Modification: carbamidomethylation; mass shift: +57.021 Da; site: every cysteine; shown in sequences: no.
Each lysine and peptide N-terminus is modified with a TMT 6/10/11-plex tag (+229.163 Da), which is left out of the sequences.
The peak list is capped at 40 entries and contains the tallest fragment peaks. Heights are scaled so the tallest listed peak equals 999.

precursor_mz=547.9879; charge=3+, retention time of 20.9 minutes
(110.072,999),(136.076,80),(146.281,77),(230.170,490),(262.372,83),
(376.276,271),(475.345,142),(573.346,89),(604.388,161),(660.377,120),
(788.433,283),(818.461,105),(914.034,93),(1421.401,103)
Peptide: TLESQHIEVK (prob. 99%)
PTMs: only the fixed ones
Elemental formula: C67[13C]8H126N16[15N]2O22
Precursor mass error: -5.1 ppm
Matched intensity: 83%
Stretches of unproven order: T1-E3, H6-I7
Interpreted peaks:
y1 +K 376.276
y2 +V 475.345
y3 +E 604.388
b3 +TLE 573.346
b4 +S 660.377
b5 +Q 788.433
imm(H) 110.072
intact tag 230.170

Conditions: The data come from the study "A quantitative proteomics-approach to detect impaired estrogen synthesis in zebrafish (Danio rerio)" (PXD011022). Origin (species): Danio rerio. Zebrafish were exposed for 21 days to the aromatase inhibitor fadrozole at 0, 0.1, 1 and 10 µg/L in a fish short-term reproduction assay to link aromatase inhibition with reproductive effects. Liver and gonad proteomes of each sex were quantified by TMT-6plex, with the dose groups and replicates pooled into one multiplexed run per tissue. Proteins were proteolysed with trypsin. MS used: Q Exactive.